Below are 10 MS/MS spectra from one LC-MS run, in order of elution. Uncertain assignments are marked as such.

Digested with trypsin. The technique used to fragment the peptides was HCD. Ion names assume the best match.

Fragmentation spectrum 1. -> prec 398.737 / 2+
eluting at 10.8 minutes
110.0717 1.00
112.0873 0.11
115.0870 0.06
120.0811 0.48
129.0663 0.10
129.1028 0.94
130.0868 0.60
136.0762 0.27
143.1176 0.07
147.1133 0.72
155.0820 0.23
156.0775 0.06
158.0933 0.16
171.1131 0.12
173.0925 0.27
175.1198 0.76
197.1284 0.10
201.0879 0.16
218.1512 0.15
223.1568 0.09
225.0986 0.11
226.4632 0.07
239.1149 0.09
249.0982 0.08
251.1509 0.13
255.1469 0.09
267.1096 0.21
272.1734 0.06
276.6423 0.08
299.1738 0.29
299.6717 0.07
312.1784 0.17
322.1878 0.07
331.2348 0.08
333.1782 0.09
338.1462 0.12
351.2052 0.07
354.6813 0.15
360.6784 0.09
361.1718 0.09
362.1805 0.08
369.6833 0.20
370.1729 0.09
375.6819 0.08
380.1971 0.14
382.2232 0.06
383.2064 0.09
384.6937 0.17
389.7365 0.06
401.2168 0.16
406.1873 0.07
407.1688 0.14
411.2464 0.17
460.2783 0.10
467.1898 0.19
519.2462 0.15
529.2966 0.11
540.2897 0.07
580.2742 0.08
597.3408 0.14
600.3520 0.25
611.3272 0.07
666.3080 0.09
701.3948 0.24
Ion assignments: 110.0717 immonium H, 129.1028 y1-H2O, 130.0868 y1-NH3, 147.1133 y1, 299.1738 y5^2+, 331.2348 y3, 338.1462 int AHE, 389.7365 p-H2O^2+, 460.2783 y4, 597.3408 y5
Proposed sequence: KAHEALK
Match confidence: very low, 35%
Not ruled out: KAHLEAK - very low, 15%
The evidence is split between these peptides.

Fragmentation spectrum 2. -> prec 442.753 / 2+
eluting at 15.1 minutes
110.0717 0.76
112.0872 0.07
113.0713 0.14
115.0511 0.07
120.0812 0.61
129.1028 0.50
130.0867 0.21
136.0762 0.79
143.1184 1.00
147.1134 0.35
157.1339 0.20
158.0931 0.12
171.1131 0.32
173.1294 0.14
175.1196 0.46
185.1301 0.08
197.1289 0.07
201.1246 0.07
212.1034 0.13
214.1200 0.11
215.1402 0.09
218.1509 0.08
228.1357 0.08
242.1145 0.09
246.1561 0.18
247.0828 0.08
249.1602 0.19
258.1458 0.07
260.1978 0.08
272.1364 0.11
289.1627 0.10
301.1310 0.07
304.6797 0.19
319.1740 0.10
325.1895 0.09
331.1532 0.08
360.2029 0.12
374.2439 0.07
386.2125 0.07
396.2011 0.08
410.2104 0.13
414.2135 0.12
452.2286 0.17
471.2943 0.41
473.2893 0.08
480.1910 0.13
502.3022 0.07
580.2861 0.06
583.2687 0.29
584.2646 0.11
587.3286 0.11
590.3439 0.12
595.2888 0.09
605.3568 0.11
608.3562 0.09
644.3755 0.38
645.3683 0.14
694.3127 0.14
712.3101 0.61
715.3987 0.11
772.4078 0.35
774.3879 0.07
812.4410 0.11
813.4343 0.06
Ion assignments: 110.0717 immonium H, 129.1028 y1-H2O, 130.0867 y1-NH3, 136.0762 immonium Y, 147.1134 y1, 249.1602 a2, 260.1978 y2, 304.6797 y5^2+, 325.1895 int PNL, 374.2439 y3, 386.2125 y6^2+, 396.2011 b3-H2O, 414.2135 b3, 471.2943 y4, 608.3562 y5
Proposed sequence: LYHPNLK
Match confidence: high, 95%
Elemental formula: C42H65N11O10; Order taken from the database: none

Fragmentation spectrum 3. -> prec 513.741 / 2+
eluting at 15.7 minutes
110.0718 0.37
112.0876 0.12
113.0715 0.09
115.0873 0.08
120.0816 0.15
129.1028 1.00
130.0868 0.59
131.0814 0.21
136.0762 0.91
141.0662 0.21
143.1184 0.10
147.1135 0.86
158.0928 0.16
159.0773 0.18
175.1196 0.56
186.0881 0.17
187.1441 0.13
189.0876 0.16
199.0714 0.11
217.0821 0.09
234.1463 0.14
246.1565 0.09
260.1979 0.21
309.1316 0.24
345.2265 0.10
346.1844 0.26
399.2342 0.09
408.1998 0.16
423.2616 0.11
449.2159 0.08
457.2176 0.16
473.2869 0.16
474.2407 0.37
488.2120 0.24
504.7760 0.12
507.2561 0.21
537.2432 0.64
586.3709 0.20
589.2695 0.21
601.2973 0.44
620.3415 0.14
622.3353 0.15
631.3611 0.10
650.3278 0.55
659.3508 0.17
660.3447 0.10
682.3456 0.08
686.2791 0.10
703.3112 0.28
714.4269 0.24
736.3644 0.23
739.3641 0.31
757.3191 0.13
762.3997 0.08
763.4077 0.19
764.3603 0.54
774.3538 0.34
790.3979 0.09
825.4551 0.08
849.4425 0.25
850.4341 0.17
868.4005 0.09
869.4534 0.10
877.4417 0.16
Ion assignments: 129.1028 y1-H2O, 130.0868 y1-NH3, 131.0814 a2, 136.0762 immonium Y, 141.0662 b2-H2O, 147.1135 y1, 159.0773 b2, 260.1979 y2, 423.2616 y3, 682.3456 y6, 739.3641 y7, 868.4005 y8
Proposed sequence: ASEGGSDYLK
Match confidence: high, 90%
Elemental formula: C43H67N11O18; Order taken from the database: A1-S2, G5-D7
Looks chimeric with: NGHVEIIANDQGNR (3+, m/z 512.92): 175.1196 y1, 309.1316 b3, 346.1844 y3, 408.1998 b4, 474.2407 y4, 537.2432 b5, 589.2695 y5, 650.3278 b6, 703.3112 y6, 763.4077 b7, 774.3538 y7

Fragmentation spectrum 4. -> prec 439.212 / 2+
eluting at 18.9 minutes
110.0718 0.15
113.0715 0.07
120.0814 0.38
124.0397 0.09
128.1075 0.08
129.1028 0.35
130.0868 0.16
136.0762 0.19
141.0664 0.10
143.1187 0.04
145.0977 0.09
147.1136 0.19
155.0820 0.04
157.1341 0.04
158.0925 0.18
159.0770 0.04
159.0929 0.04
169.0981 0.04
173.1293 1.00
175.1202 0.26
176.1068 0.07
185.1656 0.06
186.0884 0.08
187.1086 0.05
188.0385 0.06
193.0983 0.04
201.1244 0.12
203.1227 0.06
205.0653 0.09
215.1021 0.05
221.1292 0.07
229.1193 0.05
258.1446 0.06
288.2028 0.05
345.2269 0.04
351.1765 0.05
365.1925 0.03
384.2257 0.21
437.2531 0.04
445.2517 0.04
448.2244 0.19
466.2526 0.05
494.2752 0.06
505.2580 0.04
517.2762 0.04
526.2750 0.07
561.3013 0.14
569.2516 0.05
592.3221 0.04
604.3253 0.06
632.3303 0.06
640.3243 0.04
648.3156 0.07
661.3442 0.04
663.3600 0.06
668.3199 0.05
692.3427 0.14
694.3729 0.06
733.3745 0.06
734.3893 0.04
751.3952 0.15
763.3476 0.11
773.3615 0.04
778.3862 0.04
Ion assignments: 158.0925 a2, 175.1202 y1, 186.0884 b2, 345.2269 y3, 561.3013 y5, 692.3427 y6
Proposed sequence: NAMSELGR
Match confidence: moderate, 65%

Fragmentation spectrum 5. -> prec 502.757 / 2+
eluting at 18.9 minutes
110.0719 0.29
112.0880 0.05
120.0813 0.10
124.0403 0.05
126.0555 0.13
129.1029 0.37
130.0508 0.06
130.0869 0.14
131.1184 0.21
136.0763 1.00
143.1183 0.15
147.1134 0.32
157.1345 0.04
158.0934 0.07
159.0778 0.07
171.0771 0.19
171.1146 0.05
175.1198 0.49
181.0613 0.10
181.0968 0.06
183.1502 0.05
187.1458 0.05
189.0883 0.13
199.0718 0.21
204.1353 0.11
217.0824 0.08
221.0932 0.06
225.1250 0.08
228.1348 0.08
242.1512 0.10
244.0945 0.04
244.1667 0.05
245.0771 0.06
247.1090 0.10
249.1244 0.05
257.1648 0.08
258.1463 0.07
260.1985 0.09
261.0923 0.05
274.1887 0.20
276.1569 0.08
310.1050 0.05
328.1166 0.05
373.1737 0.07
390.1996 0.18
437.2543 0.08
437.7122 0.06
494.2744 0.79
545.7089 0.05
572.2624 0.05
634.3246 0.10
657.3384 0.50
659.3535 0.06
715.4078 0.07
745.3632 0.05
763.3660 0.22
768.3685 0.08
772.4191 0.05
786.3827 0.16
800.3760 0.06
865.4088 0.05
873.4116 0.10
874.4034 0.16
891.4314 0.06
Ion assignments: 129.1029 y1-H2O, 130.0869 y1-NH3, 147.1134 y1, 225.1250 b2-NH3, 242.1512 b2, 258.1463 y2-H2O, 276.1569 y2, 373.1737 y3-NH3, 390.1996 y3, 634.3246 y5, 745.3632 y6-H2O, 763.3660 y6, 873.4116 y7-H2O, 874.4034 y7-NH3, 891.4314 y7
Proposed sequence: IQEMINEK
Match confidence: high, 95%
Elemental formula: C42H73N11O15S; Order taken from the database: M4-I5
Looks chimeric with: ESEYGYVR (2+, m/z 501.73): 175.1198 y1, 217.0824 b2, 274.1887 y2, 437.2543 y3, 494.2744 y4, 657.3384 y5, 786.3827 y6

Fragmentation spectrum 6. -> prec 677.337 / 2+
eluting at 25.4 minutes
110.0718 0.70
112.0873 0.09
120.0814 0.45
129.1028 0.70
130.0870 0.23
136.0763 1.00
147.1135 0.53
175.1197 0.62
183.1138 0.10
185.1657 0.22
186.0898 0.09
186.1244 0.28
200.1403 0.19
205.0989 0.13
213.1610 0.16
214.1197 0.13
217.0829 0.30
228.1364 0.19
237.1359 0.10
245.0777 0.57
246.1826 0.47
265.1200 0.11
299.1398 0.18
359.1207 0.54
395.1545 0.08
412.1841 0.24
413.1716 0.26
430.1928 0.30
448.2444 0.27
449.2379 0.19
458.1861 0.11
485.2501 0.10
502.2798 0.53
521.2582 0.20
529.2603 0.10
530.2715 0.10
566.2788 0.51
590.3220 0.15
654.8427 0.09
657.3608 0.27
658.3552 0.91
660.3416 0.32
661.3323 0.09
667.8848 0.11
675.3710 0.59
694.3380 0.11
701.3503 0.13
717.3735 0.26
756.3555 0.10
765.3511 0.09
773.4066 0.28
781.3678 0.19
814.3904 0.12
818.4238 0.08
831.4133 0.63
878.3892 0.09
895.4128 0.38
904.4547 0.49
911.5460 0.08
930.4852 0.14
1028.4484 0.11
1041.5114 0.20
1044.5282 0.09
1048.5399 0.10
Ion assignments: 120.0814 immonium F, 129.1028 y1-H2O, 130.0870 y1-NH3, 147.1135 y1, 205.0989 b2, 566.2788 y12-H2O^2+, 590.3220 y6, 701.3503 y7-NH3, 1048.5399 y11
Proposed sequence: FGTGSSVQGSDALK
Match confidence: moderate, 70%

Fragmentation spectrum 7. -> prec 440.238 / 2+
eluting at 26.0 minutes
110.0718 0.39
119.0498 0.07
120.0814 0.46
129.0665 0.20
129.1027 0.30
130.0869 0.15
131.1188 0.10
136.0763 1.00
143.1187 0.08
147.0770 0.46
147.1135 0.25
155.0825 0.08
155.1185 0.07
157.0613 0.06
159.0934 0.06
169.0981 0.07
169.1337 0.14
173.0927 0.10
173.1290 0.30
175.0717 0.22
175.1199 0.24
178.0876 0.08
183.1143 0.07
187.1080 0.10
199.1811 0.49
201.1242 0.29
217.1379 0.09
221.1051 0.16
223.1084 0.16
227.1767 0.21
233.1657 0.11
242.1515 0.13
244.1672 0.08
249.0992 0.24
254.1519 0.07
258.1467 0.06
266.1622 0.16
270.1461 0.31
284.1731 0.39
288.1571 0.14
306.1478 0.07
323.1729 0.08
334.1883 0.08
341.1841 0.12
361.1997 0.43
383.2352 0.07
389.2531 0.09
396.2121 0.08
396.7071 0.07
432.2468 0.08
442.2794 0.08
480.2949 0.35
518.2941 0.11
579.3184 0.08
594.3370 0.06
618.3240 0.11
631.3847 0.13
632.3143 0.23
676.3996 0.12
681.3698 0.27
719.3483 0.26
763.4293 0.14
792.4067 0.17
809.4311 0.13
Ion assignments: 110.0718 immonium H, 175.1199 y1, 221.1051 a2, 249.0992 b2, 334.1883 a3, 389.2531 y3, 518.2941 y4, 631.3847 y5
Proposed sequence: [Gln->pyro-Glu]-QHLELTR
Match confidence: low, 45%

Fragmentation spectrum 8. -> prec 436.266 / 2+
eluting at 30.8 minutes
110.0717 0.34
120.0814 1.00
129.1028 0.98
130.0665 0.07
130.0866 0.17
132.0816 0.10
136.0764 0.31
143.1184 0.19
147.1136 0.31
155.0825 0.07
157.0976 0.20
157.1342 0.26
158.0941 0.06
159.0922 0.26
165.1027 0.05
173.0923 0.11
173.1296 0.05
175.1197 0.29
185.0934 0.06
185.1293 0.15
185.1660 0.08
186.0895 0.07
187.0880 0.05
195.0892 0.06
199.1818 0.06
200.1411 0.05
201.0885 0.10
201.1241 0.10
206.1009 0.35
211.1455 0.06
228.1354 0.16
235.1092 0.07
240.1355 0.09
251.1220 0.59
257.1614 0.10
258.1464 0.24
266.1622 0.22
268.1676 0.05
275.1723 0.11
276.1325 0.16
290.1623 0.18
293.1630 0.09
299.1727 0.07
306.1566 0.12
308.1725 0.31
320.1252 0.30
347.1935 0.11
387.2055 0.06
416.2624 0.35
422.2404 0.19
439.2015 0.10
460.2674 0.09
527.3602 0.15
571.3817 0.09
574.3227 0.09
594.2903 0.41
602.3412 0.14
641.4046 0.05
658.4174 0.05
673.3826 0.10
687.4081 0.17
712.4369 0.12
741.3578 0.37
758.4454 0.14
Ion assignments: no ion series assigned
Proposed sequence: unknown

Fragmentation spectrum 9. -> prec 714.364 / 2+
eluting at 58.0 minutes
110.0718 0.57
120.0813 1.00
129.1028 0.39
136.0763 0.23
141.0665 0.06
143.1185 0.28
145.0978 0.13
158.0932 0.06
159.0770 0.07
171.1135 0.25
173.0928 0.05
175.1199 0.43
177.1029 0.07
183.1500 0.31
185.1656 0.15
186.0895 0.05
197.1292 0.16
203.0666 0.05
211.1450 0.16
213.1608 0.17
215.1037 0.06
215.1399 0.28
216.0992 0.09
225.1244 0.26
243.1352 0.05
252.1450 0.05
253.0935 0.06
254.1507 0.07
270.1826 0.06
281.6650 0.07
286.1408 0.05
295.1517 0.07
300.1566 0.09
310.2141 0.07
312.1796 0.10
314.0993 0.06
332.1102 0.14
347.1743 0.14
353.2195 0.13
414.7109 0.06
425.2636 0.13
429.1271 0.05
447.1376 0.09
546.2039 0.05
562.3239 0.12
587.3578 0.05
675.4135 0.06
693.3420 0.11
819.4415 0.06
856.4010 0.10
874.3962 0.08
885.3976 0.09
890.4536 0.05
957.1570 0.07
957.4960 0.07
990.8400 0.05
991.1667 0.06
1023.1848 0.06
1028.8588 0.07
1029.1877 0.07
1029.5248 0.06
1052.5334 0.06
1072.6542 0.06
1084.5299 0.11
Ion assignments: 120.0813 immonium F, 129.1028 y1-H2O, 136.0763 immonium Y, 185.1656 a2, 213.1608 b2, 874.3962 y7, 1084.5299 y9
Proposed sequence: VLMPIFDSYQSK
Match confidence: low, 45%

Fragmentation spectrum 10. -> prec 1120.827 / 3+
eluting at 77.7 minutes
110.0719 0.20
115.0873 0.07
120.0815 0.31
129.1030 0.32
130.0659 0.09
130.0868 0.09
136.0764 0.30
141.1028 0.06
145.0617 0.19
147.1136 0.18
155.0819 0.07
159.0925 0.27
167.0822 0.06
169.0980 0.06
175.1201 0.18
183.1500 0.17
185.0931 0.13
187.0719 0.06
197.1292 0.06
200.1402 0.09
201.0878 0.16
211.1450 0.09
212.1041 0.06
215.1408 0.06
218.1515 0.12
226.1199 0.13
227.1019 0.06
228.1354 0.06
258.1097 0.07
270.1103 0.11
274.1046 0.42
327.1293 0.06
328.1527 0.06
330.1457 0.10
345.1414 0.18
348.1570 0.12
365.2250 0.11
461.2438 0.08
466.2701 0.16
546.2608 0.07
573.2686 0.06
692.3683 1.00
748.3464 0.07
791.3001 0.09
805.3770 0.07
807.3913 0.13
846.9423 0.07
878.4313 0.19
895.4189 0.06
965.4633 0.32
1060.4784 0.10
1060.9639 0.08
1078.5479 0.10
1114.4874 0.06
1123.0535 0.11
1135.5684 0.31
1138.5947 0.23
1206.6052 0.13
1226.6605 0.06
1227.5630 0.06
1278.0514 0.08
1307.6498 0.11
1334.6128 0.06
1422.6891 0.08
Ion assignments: no ion series assigned
Proposed sequence: not identified